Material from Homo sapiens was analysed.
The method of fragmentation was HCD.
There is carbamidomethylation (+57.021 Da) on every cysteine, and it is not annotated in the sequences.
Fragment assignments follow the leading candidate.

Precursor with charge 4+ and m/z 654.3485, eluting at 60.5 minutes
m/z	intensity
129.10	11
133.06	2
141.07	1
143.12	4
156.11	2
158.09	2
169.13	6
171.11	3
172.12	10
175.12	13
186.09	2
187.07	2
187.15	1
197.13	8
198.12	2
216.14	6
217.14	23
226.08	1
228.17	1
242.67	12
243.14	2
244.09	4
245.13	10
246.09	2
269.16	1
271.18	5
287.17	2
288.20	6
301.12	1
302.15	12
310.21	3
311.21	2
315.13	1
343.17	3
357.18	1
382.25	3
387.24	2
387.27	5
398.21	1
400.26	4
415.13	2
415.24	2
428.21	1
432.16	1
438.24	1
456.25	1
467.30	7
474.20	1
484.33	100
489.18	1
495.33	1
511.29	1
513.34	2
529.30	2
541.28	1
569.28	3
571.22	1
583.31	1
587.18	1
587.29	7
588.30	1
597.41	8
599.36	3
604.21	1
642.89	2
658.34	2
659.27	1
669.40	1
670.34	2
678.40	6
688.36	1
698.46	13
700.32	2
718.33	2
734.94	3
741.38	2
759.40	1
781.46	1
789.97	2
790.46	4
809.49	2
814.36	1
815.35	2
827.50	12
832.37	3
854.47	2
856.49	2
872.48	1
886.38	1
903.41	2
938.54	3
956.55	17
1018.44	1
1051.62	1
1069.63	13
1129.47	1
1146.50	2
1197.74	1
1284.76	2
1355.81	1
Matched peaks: 175.12 y1+ | 288.20 y2+ | 387.27 y3+ | 484.33 y4+ | 242.67 y4++ | 597.41 y5+ | 698.46 y6+ | 827.50 y7+ | 956.55 y8+ | 1069.63 y9+ | 599.36 y10++ | 1284.76 y11+ | 642.89 y11++ | 1355.81 y12+ | 678.40 y12++ | 734.94 y13++ | 856.49 y15++ | 245.13 b2+ | 302.15 b3+ | 415.24 b4+ | 587.29 b6+ | 718.33 b7+ | 832.37 b8+ | 903.41 b9+ | 1018.44 b10+ | 1146.50 b11+ | 158.09 y1-NH3+ | 271.18 y2-NH3+ | 467.30 y4-NH3+ | 809.49 y7-H2O+ | 938.54 y8-H2O+ | 1051.62 y9-H2O+ | 669.40 y12-H2O++ | 789.97 y14-H2O++ | 790.46 y14-NH3++ | 569.28 b6-H2O+ | 700.32 b7-H2O+ | 814.36 b8-H2O+ | 815.35 b8-NH3+ | 886.38 b9-NH3+ | 1129.47 b11-NH3+ | 217.14 a2+ | 143.12 int LG-CO | 169.13 int PV-CO | 171.11 int LG | 186.09 int NA | 187.07 int AD | 197.13 int PV | 198.12 int SK-H2O | 216.14 int SK | 243.14 int LE | 244.09 int DQ | 246.09 int MN | 269.16 int ASK-H2O | 287.17 int ASK | 301.12 int NAD | 310.21 int LPV | 315.13 int ADQ | 343.17 int GLGD | 357.18 int DQL | 400.26 int LASK | 432.16 int DMNA
Peptide: MLGLGDMNADQLASKLEETLPVIR (high, 99%)
Modifications: none
Chemical formula: C112H192N30O37S2
Backbone bonds with an ion: 21 of 23
Source protein: ATPase GET3 (GET3, O43681)
Residues: 207-230
Taxon: Homo sapiens
Residues the ladder does not order: M1-L2, G5-D6